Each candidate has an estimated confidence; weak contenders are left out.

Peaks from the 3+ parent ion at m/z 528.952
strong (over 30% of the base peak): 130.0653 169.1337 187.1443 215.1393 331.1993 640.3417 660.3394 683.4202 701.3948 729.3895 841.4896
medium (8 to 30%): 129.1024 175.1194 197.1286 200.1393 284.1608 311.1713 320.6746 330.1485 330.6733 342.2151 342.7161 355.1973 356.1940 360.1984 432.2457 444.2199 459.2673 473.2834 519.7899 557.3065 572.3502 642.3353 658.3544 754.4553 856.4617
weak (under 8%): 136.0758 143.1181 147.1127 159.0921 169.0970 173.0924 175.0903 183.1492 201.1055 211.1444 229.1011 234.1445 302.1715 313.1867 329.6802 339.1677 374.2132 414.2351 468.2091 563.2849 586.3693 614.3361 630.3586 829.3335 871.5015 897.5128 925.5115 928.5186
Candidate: RGTEITAPVPMTPSK (confidence 0.99)
Molecular formula: C68H117N19O22S
Bond coverage: 10 of 14
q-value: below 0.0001
Stretches of unproven order: R1-E4, P8-V9
Ion assignments: y(1)-H2O at 129.1024, y(1) at 147.1127, y(2) at 234.1445, y(3)-H2O at 313.1867, b(6)-H2O^2+ at 320.6746, b(6)^2+ at 329.6802, int PMT at 330.1485, y(6)^2+ at 330.6733, y(3) at 331.1993, b(7)-H2O^2+ at 356.1940, y(4)-H2O at 414.2351, y(4) at 432.2457, b(4) at 444.2199, b(5) at 557.3065, y(5) at 563.2849, a(6) at 630.3586, b(6)-H2O at 640.3417, y(6)-H2O at 642.3353, b(6) at 658.3544, y(6) at 660.3394, a(7) at 701.3948, b(7) at 729.3895, y(8) at 856.4617, a(9) at 897.5128, b(9) at 925.5115
Further peaks fit a co-eluting peptide: TLSAPLVAQR/2 at m/z 528.32, with y(1) at 175.1194, b(2) at 215.1393, b(3) at 302.1715, y(3) at 374.2132, y(4) at 473.2834, y(5) at 586.3693, y(6) at 683.4202, y(7) at 754.4553, y(8) at 841.4896

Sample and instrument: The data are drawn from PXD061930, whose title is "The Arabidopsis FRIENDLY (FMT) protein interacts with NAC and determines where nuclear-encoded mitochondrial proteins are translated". Sample species: Arabidopsis thaliana. Seedlings grown 8 days in liquid medium, labelled 6 h with 100 µM biotin (optionally 1 h cycloheximide pre-treatment); streptavidin purification of biotinylated proteins, on-bead trypsin digestion; EASY-nLC 1000 with Q Exactive Plus. Sample conditions: material: seedlings; time: 8 days growth, 6 h biotin labelling; medium: liquid medium; extract: streptavidin-purified biotinylated proteins, on-bead trypsin digest. The peptides come from proteins digested with trypsin. The instrument was Q Exactive Plus.